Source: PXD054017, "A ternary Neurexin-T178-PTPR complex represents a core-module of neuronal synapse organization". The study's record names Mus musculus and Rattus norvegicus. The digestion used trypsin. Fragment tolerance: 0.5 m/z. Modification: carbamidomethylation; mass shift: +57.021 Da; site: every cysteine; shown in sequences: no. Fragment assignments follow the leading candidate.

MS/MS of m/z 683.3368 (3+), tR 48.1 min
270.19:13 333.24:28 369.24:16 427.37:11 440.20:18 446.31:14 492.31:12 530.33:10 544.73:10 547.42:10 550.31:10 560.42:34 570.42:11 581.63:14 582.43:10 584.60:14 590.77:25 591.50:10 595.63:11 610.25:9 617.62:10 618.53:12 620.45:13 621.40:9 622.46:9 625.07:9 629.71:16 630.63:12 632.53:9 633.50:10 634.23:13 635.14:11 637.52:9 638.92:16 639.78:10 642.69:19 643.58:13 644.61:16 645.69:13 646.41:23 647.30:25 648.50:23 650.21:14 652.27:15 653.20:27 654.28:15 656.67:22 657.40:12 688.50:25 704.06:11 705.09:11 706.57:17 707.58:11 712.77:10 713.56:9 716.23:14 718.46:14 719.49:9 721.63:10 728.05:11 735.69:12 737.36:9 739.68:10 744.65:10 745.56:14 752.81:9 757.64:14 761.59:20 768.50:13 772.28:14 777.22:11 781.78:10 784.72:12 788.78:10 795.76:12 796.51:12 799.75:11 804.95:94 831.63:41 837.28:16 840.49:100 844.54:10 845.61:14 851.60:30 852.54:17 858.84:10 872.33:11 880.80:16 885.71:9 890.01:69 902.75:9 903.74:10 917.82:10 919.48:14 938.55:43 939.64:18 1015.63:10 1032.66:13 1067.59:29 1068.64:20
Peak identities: 872.33 [y8], 704.06 [y12++], 761.59 [y13++ +D], 804.95 [y14++ +S], 840.49 [y15++ +A], 890.01 [y16++ +V], 270.19 [b2 +(fo)-LQ], 369.24 [b3 +V], 440.20 [b4 +A], 646.41 [b11++], 745.56 [b13++ +PT], 831.63 [y15-H2O++]
What it could be:
#1 (fo)-LQVASDENYKDPTNLQGK	likely